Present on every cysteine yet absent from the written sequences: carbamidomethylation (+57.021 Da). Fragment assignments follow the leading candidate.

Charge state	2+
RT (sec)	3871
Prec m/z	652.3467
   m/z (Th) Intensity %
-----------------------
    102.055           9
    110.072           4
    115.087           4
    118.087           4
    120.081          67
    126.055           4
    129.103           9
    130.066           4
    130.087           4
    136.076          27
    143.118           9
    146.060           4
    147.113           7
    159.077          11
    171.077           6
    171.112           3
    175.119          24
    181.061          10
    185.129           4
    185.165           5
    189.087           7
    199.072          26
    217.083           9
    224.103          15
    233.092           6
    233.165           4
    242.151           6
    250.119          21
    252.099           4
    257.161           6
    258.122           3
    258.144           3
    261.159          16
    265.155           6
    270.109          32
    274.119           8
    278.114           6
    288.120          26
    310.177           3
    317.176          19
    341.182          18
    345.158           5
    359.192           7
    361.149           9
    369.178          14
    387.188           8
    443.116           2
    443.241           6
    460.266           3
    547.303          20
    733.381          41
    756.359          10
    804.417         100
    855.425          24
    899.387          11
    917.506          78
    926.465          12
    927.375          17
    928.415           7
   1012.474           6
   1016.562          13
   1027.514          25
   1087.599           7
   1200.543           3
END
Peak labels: 102.055 [a1], 143.118 [internal AV-CO], 159.077 [internal SA], 171.112 [internal AV], 175.119 [y1], 185.129 [internal IA], 189.087 [a2], 199.072 [b2-H2O], 217.083 [b2], 257.161 [y2-NH3], 258.122 [internal AW], 258.144 [internal SAV], 270.109 [b3-H2O], 274.119 [internal WS], 288.120 [b3], 345.158 [internal AWS], 359.192 [a4], 369.178 [b4-H2O], 387.188 [b4], 443.241 [y3-NH3], 460.266 [y3], 547.303 [y4], 733.381 [y5], 804.417 [y6], 917.506 [y7], 1016.562 [y8], 1087.599 [y9]
Rank 1: ESAVIAWSWVR (confidence 99%)
Modifications: none; Chemical formula: C61H90N16O16; Precursor error: +5.2 ppm; Bonds covered: 8 of 10

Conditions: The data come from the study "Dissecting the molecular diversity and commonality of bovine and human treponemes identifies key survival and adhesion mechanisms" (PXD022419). Proteins were cut into peptides with trypsin. The mass spectrometer was Q Exactive.